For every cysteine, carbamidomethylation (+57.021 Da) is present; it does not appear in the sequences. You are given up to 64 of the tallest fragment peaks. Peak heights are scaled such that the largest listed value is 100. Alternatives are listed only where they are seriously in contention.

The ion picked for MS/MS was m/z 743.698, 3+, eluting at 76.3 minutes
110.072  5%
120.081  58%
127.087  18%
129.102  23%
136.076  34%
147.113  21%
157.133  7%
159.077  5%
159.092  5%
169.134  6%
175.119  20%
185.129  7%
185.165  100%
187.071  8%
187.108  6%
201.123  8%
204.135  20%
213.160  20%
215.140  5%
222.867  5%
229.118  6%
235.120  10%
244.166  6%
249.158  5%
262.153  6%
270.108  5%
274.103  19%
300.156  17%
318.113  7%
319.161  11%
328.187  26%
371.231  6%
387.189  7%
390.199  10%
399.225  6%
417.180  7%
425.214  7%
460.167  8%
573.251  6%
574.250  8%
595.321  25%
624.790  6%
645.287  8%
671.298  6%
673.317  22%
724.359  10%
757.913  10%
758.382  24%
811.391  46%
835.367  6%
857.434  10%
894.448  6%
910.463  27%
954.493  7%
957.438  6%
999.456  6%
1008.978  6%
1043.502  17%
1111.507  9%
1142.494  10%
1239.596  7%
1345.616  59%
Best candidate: KDSNEALVADFEVSEGIYSR 0.90
Modifications: none
Formula: C96H149N25O36
Calculated monoisotopic mass: 2228.0597 Da
Explained intensity: 39%
Protein: Prefoldin subunit 3 (A0A3Q7GK03)
Residues: 31-50
Measured neutral mass: 2228.072 Da
Identified fragments:
110.072  5% (?)
120.081  58% (Imm-F)
127.087  18% (?)
129.102  23% (?)
136.076  34% (Imm-Y)
147.113  21% (?)
157.133  7% (?)
159.077  5% (?)
159.092  5% (?)
169.134  6% (?)
175.119  20% (y1)
185.129  7% (?)
185.165  100% (?)
187.071  8% (?)
187.108  6% (?)
201.123  8% (?)
204.135  20% (?)
213.160  20% (?)
215.140  5% (?)
222.867  5% (?)
229.118  6% (?)
235.120  10% (?)
244.166  6% (?)
249.158  5% (?)
262.153  6% (y2)
270.108  5% (?)
274.103  19% (int SEG)
300.156  17% (int EGI)
318.113  7% (?)
319.161  11% (?)
328.187  26% (?)
371.231  6% (?)
387.189  7% (int SEGI)
390.199  10% (?)
399.225  6% (int LVAD)
417.180  7% (?)
425.214  7% (y3)
460.167  8% (?)
573.251  6% (?)
574.250  8% (b5)
595.321  25% (y5)
624.790  6% (?)
645.287  8% (b6)
671.298  6% (?)
673.317  22% (?)
724.359  10% (y6)
757.913  10% (?)
758.382  24% (b7)
811.391  46% (y7)
835.367  6% (?)
857.434  10% (b8)
894.448  6% (?)
910.463  27% (y8)
954.493  7% (?)
957.438  6% (?)
999.456  6% (?)
1008.978  6% (?)
1043.502  17% (b10)
1111.507  9% (?)
1142.494  10% (?)
1239.596  7% (?)
1345.616  59% (?)

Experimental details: Sample source (organism): Solanum lycopersicum. Conditions of this sample: strain: Micro-Tom; material: stamens from 10 mm floral buds. Digestion enzyme: trypsin. These spectra were measured on Q Exactive.